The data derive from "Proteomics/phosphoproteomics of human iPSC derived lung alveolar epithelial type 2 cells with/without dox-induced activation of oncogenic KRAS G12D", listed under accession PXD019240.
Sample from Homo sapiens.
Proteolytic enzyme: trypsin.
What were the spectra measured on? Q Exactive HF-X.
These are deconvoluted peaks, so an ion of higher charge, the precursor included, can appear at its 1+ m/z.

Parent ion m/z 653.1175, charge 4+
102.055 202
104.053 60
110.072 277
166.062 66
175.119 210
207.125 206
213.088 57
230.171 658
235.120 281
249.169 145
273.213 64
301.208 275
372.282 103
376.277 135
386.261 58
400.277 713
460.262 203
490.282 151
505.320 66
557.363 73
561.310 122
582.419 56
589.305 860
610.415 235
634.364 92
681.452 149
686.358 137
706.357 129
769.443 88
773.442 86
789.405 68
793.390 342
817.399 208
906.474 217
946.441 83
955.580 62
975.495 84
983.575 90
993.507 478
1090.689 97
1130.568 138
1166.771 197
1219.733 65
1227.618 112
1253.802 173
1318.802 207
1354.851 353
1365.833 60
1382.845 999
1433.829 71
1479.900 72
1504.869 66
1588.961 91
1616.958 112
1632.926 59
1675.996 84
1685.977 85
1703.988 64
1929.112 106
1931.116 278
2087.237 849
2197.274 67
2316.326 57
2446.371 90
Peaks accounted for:
175.119	y1
490.282	y4
706.357	y6
793.390	y7
906.474	y8
993.507	y9
1130.568	y10
1227.618	y11
301.208	b1
400.277	b2
610.415	b4
681.452	b5
1166.771	b7
1253.802	b8
1382.845	b9
1479.900	b10
1616.958	b11
1703.988	b12
975.495	y9-H2O
1685.977	b12-H2O
273.213	a1
372.282	a2
582.419	a4
1354.851	a9
1588.961	a11
1675.996	a12
207.125	int. PH-CO
235.120	int. PH
557.363	int. AQK(+229.16)
102.055	imm(E)
104.053	imm(M)
110.072	imm(H)
230.171	whole tag
Leading candidate: (+229.16)-AVPIAQK(+229.16)SEPHSLSSEALMR - secure, 99%
PTMs: a TMT 6/10/11-plex tag on the N-terminus and a TMT 6/10/11-plex tag on K7
Matched intensity: 61%
Cleavages seen: 14 of 19
Protein: Diablo IAP-binding mitochondrial protein (DIABLO, Q9NR28)
Species: Homo sapiens
Specificity: one end was not made by the enzyme
Order taken from the database: P3-I4, Q6-K7, S15-E16, A17-M19